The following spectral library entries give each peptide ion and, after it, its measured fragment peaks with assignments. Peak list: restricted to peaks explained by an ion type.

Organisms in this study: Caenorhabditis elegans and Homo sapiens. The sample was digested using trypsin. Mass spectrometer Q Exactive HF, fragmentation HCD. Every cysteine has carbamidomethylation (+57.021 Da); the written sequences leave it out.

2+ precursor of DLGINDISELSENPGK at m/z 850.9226
"129.103","128" y1-H2O
"130.087","65" y1-NH3
"143.118","262" int LG-CO
"147.113","133" y1
"171.113","147" int LG
"201.124","683" a2
"204.135","132" y2
"229.118","530" b2
"230.077","158" int ND
"283.176","69" y3-H2O
"285.156","75" int GIN
"286.140","999" b3
"301.187","779" y3
"330.166","92" int ISE
"343.161","185" int IND
"400.182","176" int GIND
"415.230","287" y4
"544.272","104" y5
"611.266","70" b6-NH3
"628.296","83" b6
"631.305","268" y6
"744.389","164" y7
"873.430","110" y8
"960.465","518" y9
"1073.549","136" y10
"1188.575","126" y11
"1302.617","308" y12
How sure: almost certain, 99%

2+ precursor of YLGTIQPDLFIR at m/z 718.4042
"101.071","60" imm(Q)
"120.081","82" imm(F)
"136.076","999" imm(Y)
"159.077","64" int GT
"175.119","184" y1
"242.150","96" int IQ
"249.160","897" a2
"254.150","214" int LGT-H2O
"271.177","41" y2-NH3
"272.160","102" int LGT
"277.155","350" b2
"288.204","47" y2
"326.172","48" int PDL
"334.176","101" b3
"417.213","170" b4-H2O
"435.745","63" y7-H2O++
"473.239","53" int PDLF
"548.357","408" y4
"663.381","58" y5
"743.410","45" y6-NH3
"760.436","746" y6
"870.485","75" y7-H2O
"871.471","130" y7-NH3
"888.495","370" y7
"1001.583","243" y8
"1102.626","82" y9
"1141.639","64" y10-H2O
"1159.648","601" y10
How sure: almost certain, 99%